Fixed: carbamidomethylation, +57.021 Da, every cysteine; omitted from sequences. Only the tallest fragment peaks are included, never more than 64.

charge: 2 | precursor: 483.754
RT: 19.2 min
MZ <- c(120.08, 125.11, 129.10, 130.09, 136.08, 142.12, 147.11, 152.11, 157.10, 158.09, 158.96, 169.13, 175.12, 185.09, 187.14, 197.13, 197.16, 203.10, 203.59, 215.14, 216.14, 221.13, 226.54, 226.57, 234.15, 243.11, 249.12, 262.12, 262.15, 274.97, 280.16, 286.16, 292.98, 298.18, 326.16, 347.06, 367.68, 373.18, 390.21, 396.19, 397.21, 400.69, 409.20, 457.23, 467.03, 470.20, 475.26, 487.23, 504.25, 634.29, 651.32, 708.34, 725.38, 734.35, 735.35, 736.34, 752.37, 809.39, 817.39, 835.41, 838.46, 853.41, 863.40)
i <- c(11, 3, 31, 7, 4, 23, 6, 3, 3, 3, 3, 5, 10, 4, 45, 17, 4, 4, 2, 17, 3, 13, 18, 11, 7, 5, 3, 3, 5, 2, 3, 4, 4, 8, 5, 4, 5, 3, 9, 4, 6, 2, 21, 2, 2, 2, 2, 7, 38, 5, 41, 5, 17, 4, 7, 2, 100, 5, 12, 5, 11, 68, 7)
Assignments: 175.12 [y1] | 262.15 [y2] | 390.21 [y3] | 504.25 [y4] | 651.32 [y5] | 326.16 [y5++] | 752.37 [y6] | 853.41 [y7] | 215.14 [b2] | 158.09 [y1-NH3] | 373.18 [y3-NH3] | 487.23 [y4-NH3] | 634.29 [y5-NH3] | 734.35 [y6-H2O] | 735.35 [y6-NH3] | 367.68 [y6-H2O++] | 835.41 [y7-H2O] | 197.13 [b2-H2O] | 298.18 [b3-H2O] | 187.14 [a2] | 185.09 [int. TT-H2O] | 203.10 [int. TT] | 221.13 [int. TF-CO] | 243.11 [int. NQ] | 249.12 [int. TF] | 262.12 [int. FN] | 120.08 [Imm-F]
What it could be:
#1 ITTFNQSR (0.99)
PTMs: none; Molecular formula: C41H67N13O14; Matched intensity: 64%; Observed mass: 965.493 Da; Order not fixed by the main ion series: none

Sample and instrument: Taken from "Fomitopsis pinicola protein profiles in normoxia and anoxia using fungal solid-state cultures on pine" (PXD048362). The sample originates from Fomitopsis pinicola. The protein sample was treated with trypsin for digestion. MS used: Orbitrap Exploris 480.